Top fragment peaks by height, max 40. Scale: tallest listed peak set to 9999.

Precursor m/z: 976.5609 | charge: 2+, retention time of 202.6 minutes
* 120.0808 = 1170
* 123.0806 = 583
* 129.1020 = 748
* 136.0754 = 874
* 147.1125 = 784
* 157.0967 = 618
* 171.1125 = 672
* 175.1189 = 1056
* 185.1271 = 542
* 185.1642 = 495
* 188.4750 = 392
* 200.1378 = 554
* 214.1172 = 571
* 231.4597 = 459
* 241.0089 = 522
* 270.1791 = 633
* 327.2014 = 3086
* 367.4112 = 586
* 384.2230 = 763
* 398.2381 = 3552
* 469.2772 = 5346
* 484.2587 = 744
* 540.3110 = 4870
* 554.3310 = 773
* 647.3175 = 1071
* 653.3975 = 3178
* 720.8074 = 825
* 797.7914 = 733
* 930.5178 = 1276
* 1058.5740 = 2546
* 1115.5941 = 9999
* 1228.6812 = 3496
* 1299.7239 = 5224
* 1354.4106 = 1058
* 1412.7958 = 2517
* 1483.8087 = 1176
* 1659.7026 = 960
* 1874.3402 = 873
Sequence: (carb)-LLGAAALALGGALGLYHTAR
ID confidence: 90%
Elemental formula: C88H146N26O24
Share of listed intensity explained: 82%
Bond coverage: 14 of 19
Protein's organism: Homo sapiens
Order not fixed by the main ion series: G11-A12, L13-L15, H17-A19
Fragment assignments:
129.1020,a1
136.0754,Imm-Y
157.0967,b1
171.1125,int(LG)
175.1189,y1
185.1271,int(AL)
214.1172,int(AAA)
270.1791,b2
327.2014,b3
398.2381,b4
469.2772,b5
484.2587,y4
540.3110,b6
647.3175,y5
653.3975,b7
930.5178,y8
1058.5740,y10
1115.5941,y11
1228.6812,y12
1299.7239,y13
1412.7958,y14
1483.8087,y15

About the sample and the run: Organism: Homo sapiens. Sample details: run type: fraction series; strain: HEK293; material: cells; dose: 1 mg peptide; fraction: 06. The proteins had been digested by trypsin. Ion dissociation was performed by HCD.